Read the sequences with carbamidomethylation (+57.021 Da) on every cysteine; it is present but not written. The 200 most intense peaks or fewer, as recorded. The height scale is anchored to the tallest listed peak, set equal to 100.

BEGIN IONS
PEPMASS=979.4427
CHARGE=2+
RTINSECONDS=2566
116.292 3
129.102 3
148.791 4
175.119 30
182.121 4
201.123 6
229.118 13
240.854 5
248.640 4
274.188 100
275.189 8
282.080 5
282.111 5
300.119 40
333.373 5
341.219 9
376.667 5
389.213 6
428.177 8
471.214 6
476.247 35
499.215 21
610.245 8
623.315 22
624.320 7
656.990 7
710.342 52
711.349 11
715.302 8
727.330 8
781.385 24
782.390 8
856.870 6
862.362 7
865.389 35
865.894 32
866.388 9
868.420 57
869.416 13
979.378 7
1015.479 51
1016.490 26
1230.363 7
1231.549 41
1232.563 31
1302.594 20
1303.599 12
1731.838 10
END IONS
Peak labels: 175.119 (y1); 201.123 (a2); 229.118 (b2); 274.188 (y2); 275.189 (y2 iso1); 282.111 (int(PSD-H2O)); 300.119 (int(PSD)); 389.213 (y3); 428.177 (int(PSDQ)); 476.247 (y4); 499.215 (int(PSDQA)); 623.315 (y5); 624.320 (y5 iso1); 710.342 (y6); 711.349 (y6 iso1); 727.330 (b7); 781.385 (y7); 782.390 (y7 iso1); 856.870 (y16-NH3++); 865.389 (y16++); 865.894 (y16++ iso1); 868.420 (y8); 869.416 (y8 iso1); 1015.479 (y9); 1016.490 (y9 iso1); 1231.549 (y11); 1302.594 (y12); 1303.599 (y12 iso1)
Peptide matches:
1. VEPSDQASEFSASFSDVR [99%]
Mods: none
Precursor mass error: +0.4 ppm
Source protein: Lariat debranching enzyme (DBR1, Q9UK59)
Position in protein: 452-469
Protein's organism: Homo sapiens
Neutral mass: 1956.871 Da

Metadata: The sample is from Homo sapiens. Fragmented by HCD.